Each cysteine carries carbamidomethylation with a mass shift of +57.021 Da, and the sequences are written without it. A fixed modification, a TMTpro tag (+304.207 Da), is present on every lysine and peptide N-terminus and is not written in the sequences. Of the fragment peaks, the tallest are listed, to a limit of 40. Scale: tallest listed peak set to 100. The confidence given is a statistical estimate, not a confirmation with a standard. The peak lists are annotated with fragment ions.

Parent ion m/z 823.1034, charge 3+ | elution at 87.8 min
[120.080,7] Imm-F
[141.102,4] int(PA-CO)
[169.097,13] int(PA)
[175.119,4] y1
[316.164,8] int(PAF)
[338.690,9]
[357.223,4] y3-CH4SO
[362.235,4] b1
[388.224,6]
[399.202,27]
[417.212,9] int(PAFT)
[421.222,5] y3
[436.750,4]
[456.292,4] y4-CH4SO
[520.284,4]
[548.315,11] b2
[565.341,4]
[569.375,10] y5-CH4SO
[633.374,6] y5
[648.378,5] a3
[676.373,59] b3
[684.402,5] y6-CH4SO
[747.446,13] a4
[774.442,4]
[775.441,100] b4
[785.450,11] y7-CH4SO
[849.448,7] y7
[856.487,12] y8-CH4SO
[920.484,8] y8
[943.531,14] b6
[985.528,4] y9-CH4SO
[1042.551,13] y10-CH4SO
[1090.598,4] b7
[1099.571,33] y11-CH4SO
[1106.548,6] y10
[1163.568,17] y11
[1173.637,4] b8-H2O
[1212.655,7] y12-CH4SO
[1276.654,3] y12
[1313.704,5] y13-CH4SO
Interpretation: GWQVPAFTLGGEATDIVVM[Oxidation]R
Reliability: 0.99
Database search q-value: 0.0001
Neutral mass: 2466.288 Da

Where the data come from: Digestion protease: trypsin. The spectra were recorded on Orbitrap Fusion Lumos.